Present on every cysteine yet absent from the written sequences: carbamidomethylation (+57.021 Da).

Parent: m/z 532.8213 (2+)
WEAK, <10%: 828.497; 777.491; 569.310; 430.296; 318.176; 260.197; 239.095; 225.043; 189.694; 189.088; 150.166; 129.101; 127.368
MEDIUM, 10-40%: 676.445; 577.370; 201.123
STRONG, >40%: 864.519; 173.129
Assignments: 129.10 y(1)-18, 173.13 a(2), 189.09 internal ST, 201.12 b(2), 260.20 y(2), 577.37 y(5), 676.45 y(6), 777.49 y(7), 864.52 y(8)
Proposed sequence: SISTVFGILK [confident]
Modified residues: none
Chemical formula: C50H85N11O14
Theoretical neutral mass: 1063.6277 Da
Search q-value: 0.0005
Protein: Zinc finger CCHC domain-containing protein 4 (LOC113501785, A0A7E5WEI0)
Location: 166-175
Measured neutral mass: 1063.628 Da

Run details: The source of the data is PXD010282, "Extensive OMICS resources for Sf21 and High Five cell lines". The study covers Spodoptera frugiperda and Trichoplusia ni. Conditions of this sample: strain: High Five; material: cells; extract: tryptic peptides, high pH reversed-phase prefractionated; method: MaxQuant Andromeda peak list, HCD FTMS. Digest: trypsin. Peaks come from MaxQuant's processed lists, in which most multiply charged fragments are given as 1+.